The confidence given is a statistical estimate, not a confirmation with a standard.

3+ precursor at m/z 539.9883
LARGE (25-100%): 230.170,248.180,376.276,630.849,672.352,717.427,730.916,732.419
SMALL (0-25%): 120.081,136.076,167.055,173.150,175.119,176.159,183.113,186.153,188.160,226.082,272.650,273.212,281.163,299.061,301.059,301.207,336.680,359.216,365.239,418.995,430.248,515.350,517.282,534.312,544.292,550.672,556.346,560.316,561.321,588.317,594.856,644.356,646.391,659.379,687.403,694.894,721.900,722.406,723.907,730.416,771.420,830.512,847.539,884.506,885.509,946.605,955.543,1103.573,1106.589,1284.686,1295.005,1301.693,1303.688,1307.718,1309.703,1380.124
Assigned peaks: 376.276 y1, 847.539 y5, 946.605 y6, 594.856 y8²⁺, 659.379 y9²⁺, 301.207 b1, 430.248 b2, 544.292 b3, 672.352 b4, 771.420 b5, 884.506 b6, 955.543 b7, 515.350 y2-NH3, 646.391 y3-NH3, 717.427 y4-NH3, 359.216 y4-NH3²⁺, 830.512 y5-NH3, 273.212 a1, 644.356 a4, 534.312 prec-NH3³⁺, 230.170 intact tag, 885.509 b6+i
Peptide matches:
1) (tmt)-AENQVLAMRK(tmt) (almost certain, 99%)
Theoretical neutral mass: 1616.9438 Da
Precursor mass error: -0.4 ppm
Cleavages seen: 8 of 9
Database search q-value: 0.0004
From protein: B-cell receptor-associated protein 31 (BCAP31, P51572)
Protein positions: 205-214
Stretches of unproven order: M8-R9

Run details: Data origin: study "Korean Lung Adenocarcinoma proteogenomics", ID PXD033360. Species of origin: Homo sapiens. Sample conditions: material: lung tissue; clinical group: never-smoker lung adenocarcinoma without EGFR or ALK alteration; extract: tryptic peptides, high-pH reversed-phase fraction, global proteome; fraction: 5. Proteins were proteolysed with trypsin. These are HCD spectra acquired on Q Exactive.